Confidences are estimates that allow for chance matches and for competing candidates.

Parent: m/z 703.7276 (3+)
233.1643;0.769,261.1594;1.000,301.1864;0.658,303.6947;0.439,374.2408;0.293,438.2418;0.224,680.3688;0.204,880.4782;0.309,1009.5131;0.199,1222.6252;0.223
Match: LFILAESLGGVESLIEHPGK
ID confidence: 90%
Elemental formula: C97H157N23O29 | Theoretical neutral mass: 2108.1518 Da | Error: +4.4 ppm | Backbone bonds with an ion: 8 of 19 | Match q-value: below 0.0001 | Protein match: Cystathionine gamma-synthase (RAM_41635, A0A9R0UD79) | Residues: 327-346 | Taxon: Amycolatopsis mediterranei | Order not fixed by the main ion series: L1-F2, L4-L8, G9-V11, S13-L14, I15-E16, P18-K20
Peak assignments: a2 = 233.1643, b2 = 261.1594, y3 = 301.1864, b3 = 374.2408, y4 = 438.2418, y6 = 680.3688, y8 = 880.4782, y9 = 1009.5131, y12 = 1222.6252

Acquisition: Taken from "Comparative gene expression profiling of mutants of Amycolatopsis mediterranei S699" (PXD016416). The sample under study is from Amycolatopsis mediterranei S699. Proteolytic enzyme: trypsin. The instrument in this experiment was Q Exactive.